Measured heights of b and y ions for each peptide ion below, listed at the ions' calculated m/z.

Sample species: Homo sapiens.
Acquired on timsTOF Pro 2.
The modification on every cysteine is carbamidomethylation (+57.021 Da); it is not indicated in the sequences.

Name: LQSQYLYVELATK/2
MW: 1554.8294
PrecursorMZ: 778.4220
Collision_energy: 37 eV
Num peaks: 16
242.150 23 b2
248.160 21 y2
319.198 37 y3
329.182 10 b3
432.282 21 y4
457.241 21 b4
561.324 30 y5
620.304 24 b5
660.393 15 y6
733.388 18 b6
823.456 32 y7
936.540 100 y8
995.520 27 b8
1099.603 62 y9
1227.662 8 y10
1314.694 15 y11

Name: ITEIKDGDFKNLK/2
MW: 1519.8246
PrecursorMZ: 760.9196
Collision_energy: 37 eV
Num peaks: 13
344.182 39 b3
374.240 16 y3
457.266 41 b4
585.361 54 b5
649.403 100 y5
700.388 85 b6
821.452 30 y7
872.436 77 b8
936.479 84 y8
1064.573 14 y9
1177.658 49 y10
1306.700 20 y11
1374.726 35 b12

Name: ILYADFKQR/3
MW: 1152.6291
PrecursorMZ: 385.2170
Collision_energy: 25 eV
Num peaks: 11
303.178 82 y2
347.188 59 y5(2+)
382.706 63 y6(2+)
390.239 54 b3
431.272 40 y3
464.238 100 y7(2+)
520.780 45 y8(2+)
578.341 72 y4
693.368 43 y5
764.405 99 y6
927.468 12 y7

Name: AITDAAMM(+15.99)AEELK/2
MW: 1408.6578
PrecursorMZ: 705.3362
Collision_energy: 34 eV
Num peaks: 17
389.239 40 y3
401.203 86 b4
472.240 73 b5
518.282 51 y4
543.277 49 b6
589.319 54 y5
674.318 27 b7
736.355 39 y6
821.353 32 b8
867.395 62 y7
892.390 31 b9
938.432 100 y8
1009.469 78 y9
1124.496 22 y10
1150.475 32 b11
1225.544 36 y11
1263.560 34 b12

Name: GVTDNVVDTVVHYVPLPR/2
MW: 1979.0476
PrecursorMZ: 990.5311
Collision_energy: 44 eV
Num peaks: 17
482.309 100 y4
487.215 47 b5
581.377 51 y5
586.283 77 b6
685.352 33 b7
744.440 75 y6
800.378 47 b8
881.499 52 y7
980.568 67 y8
1000.495 32 b10
1099.563 26 b11
1180.684 62 y10
1236.622 51 b12
1295.711 27 y11
1399.685 12 b13
1493.848 11 y13
1498.754 38 b14